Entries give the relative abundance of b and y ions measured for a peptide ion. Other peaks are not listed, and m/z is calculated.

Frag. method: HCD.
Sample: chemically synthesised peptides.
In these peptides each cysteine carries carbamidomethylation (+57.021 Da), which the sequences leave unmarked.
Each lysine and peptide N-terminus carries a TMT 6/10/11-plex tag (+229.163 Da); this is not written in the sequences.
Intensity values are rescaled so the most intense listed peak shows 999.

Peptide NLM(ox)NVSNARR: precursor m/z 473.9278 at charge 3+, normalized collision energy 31
166.11: 23 "y2^2+"
175.12: 999 "y1"
201.63: 80 "y3^2+"
258.65: 161 "y4^2+"
302.17: 207 "y5^2+"
331.22: 46 "y2"
344.21: 379 "b1"
351.70: 115 "y6^2+"
402.26: 69 "y3"
408.73: 149 "y7^2+"
457.30: 850 "b2"
482.24: 126 "y8^2+"
516.30: 230 "y4"
538.79: 34 "y9^2+"
603.33: 666 "y5"
604.33: 620 "b3"
623.33: 276 "b9^2+"
718.38: 539 "b4"
816.44: 46 "y7"
817.44: 46 "b5"

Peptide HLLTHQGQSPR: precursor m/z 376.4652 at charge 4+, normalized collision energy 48
136.59: 30 "y2^2+"
175.12: 370 "y1"
184.12: 110 "b1^2+"
240.66: 20 "b2^2+"
272.17: 240 "y2"
359.20: 140 "y3"
367.23: 999 "b1"
480.31: 400 "b2"
487.26: 50 "y4"
544.28: 120 "y5"
593.40: 130 "b3"
672.34: 90 "y6"

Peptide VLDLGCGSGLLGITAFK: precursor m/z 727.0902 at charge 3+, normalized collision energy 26
376.28: 436 "y1"
442.32: 54 "b2"
489.81: 73 "y7^2+"
523.34: 999 "y2"
557.35: 73 "b3"
594.38: 527 "y3"
670.43: 109 "b4"
695.43: 944 "y4"
808.51: 127 "y5"
865.53: 654 "y6"
887.49: 145 "b6"
944.51: 54 "b7"
978.62: 164 "y7"
1031.54: 91 "b8"
1088.56: 400 "b9"
1201.64: 345 "b10"
1314.73: 91 "b11"
1371.75: 109 "b12"

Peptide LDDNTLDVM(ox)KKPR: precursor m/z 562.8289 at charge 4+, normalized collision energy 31
411.60: 999 "y6^3+"
559.34: 400 "y10^3+"
573.31: 300 "b3"
674.41: 200 "y7^2+"
687.35: 200 "b4"
788.40: 200 "b5"
1016.51: 500 "b7"

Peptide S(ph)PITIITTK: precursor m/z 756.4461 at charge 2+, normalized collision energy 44
376.28: 909 "y1"
397.17: 849 "b1"
477.32: 679 "y2"
578.37: 999 "y3"
607.31: 50 "b3"
691.46: 609 "y4"
804.54: 240 "y5"
905.59: 260 "y6"
1018.67: 40 "y7"
1115.72: 140 "y8"

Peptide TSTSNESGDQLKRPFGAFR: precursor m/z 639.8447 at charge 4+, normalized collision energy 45
175.12: 999 "y1"
322.19: 110 "y2"
331.22: 430 "b1"
347.69: 30 "y6^2+"
393.22: 60 "y3"
418.25: 480 "b2"
425.74: 20 "y7^2+"
440.94: 20 "y9^3+"
450.25: 220 "y4"
483.63: 190 "y10^3+"
519.30: 509 "b3"
540.98: 10 "y12^3+"
569.99: 30 "y13^3+"
597.31: 130 "y5"
606.33: 509 "b4"
660.91: 20 "y9^2+"
694.37: 939 "y6"
720.37: 480 "b5"
724.94: 150 "y10^2+"
782.45: 30 "y11^2+"
794.75: 20 "b18^3+"
810.96: 30 "y12^2+"
849.42: 130 "b6"
853.95: 20 "b12^2+"
854.48: 90 "y13^2+"
919.00: 30 "y14^2+"
936.45: 40 "b7"
993.47: 40 "b8"
1019.54: 50 "y16^2+"
1108.50: 150 "b9"
1113.58: 30 "y18^2+"
1236.55: 30 "b10"

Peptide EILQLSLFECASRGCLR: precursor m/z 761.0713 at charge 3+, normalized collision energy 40
175.12: 697 "y1"
288.20: 66 "y2"
331.18: 13 "y5^2+"
359.21: 749 "b1"
410.22: 39 "y7^2+"
472.30: 762 "b2"
490.23: 263 "y8^2+"
505.26: 276 "y4"
554.75: 39 "y9^2+"
585.38: 841 "b3"
628.29: 39 "y10^2+"
684.83: 53 "y11^2+"
713.44: 999 "b4"
728.35: 118 "y12^2+"
748.39: 26 "y6"
784.89: 131 "y13^2+"
819.43: 39 "y7"
826.52: 289 "b5"
848.92: 158 "y14^2+"
888.98: 26 "b13^2+"
905.46: 263 "y15^2+"
913.56: 408 "b6"
962.00: 250 "y16^2+"
979.46: 66 "y8"
997.51: 66 "b15^2+"
1054.05: 145 "b16^2+"
1108.50: 39 "y9"
1173.71: 53 "b8"
1255.57: 26 "y10"
1455.68: 26 "y12"

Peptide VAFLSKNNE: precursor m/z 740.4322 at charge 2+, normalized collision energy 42
329.24: 949 "b1"
400.28: 959 "b2"
547.34: 999 "b3"
552.86: 90 "b6^2+"
609.88: 110 "b7^2+"
660.43: 519 "b4"
666.91: 70 "b8^2+"
733.40: 220 "y4"
747.46: 230 "b5"
820.44: 490 "y5"
933.52: 300 "y6"
1080.59: 200 "y7"
1151.63: 350 "y8"

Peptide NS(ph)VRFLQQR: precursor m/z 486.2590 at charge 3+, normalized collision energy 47
175.12: 999 "y1"
303.18: 230 "y2"
344.21: 709 "b1"
383.69: 60 "b4^2+"
424.25: 50 "y6^2+"
431.24: 639 "y3"
457.23: 30 "b5^2+"
473.78: 210 "y7^2+"
544.32: 440 "y4"
691.39: 539 "y5"
1026.53: 40 "b6"

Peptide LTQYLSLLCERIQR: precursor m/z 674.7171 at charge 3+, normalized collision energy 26
175.12: 876 "y1"
286.68: 999 "y4^2+"
303.18: 82 "y2"
343.25: 288 "b1"
351.21: 62 "y5^2+"
416.26: 113 "y3"
444.30: 93 "b2"
487.76: 72 "y7^2+"
572.36: 330 "y4"
587.82: 51 "y9^2+"
725.90: 93 "y11^2+"
735.42: 422 "b4"
789.92: 155 "y12^2+"
803.94: 155 "b11^2+"
840.45: 463 "y13^2+"
848.51: 175 "b5"
860.49: 144 "b12^2+"
924.52: 773 "b13^2+"
935.54: 463 "b6"
1048.62: 144 "b7"
1161.71: 72 "b8"
1450.78: 134 "y11"

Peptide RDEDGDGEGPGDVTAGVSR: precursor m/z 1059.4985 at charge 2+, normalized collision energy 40
175.12: 400 "y1"
262.15: 80 "y2"
361.22: 50 "y3"
386.27: 200 "b1"
418.24: 90 "y4"
489.28: 130 "y5"
501.30: 310 "b2"
580.75: 30 "b9^2+"
590.33: 110 "y6"
630.34: 190 "b3"
689.39: 999 "y7"
715.31: 350 "b12^2+"
745.37: 979 "b4"
764.84: 40 "b13^2+"
802.39: 70 "b5"
804.42: 60 "y8"
815.36: 60 "b14^2+"
879.39: 60 "b16^2+"
917.42: 669 "b6"
958.50: 120 "y10"
972.44: 30 "b18^2+"
974.44: 40 "b7"
1015.52: 440 "y11"
1103.48: 120 "b8"
1144.56: 50 "y12"
1160.50: 50 "b9"
1201.58: 839 "y13"
1373.63: 380 "y15"
1429.60: 180 "b12"
1488.66: 50 "y16"

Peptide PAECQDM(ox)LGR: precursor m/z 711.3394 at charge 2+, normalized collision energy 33
175.12: 420 "y1"
232.14: 80 "y2"
398.26: 220 "b2"
492.26: 509 "y4"
527.30: 380 "b3"
687.33: 150 "b4"
815.39: 70 "b5"
895.38: 130 "y7"
930.42: 999 "b6"
1024.42: 60 "y8"
1077.45: 120 "b7"
1095.46: 70 "y9"

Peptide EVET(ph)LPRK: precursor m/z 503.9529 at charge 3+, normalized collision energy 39
315.22: 539 "y3^2+"
359.21: 529 "b1"
371.76: 619 "y4^2+"
376.28: 999 "y1"
458.28: 709 "b2"
587.32: 919 "b3"

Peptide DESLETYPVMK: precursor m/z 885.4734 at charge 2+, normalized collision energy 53
345.20: 999 "b1"
376.28: 230 "y1"
474.24: 769 "b2"
507.32: 150 "y2"
561.27: 789 "b3"
606.38: 30 "y3"
674.36: 300 "b4"
703.44: 60 "y4"
803.40: 240 "b5"
904.45: 40 "b6"